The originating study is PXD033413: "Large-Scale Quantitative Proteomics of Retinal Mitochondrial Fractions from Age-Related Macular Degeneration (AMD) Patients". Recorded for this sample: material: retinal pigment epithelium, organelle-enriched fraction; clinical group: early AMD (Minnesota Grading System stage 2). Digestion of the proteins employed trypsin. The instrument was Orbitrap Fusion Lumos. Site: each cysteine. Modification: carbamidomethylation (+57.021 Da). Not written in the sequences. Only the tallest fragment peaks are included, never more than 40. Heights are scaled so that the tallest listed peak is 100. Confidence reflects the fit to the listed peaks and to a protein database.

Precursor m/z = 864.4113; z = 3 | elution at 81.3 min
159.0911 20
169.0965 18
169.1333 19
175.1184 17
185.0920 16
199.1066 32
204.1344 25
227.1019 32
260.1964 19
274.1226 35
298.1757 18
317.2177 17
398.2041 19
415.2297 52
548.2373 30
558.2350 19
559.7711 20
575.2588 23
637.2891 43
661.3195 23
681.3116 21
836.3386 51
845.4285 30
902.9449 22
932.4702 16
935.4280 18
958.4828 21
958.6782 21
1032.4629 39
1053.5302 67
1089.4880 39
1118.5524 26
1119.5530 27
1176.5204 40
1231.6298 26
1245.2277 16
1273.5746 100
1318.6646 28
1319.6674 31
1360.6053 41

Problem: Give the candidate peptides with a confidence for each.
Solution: KKCEWLCLLSPSGPVCTCPNGK
Chance of being right: 99%
Not ruled out: none

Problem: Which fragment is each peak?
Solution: Imm-W = 159.0911, internal SP = 185.0920, y2 = 204.1344, internal LC = 274.1226, internal LSP = 298.1757, y4-NH3 = 398.2041, y4 = 415.2297, y5-NH3 = 558.2350, b8++ = 559.7711, y5 = 575.2588, y12++ = 637.2891, y7 = 836.3386, b6 = 845.4285, b16++ = 958.4828, y9 = 1032.4629, y10 = 1089.4880, b8 = 1118.5524, b8 isotope = 1119.5530, y11 = 1176.5204, b9 = 1231.6298, y12 = 1273.5746, b10 = 1318.6646, b10 isotope = 1319.6674, y13 = 1360.6053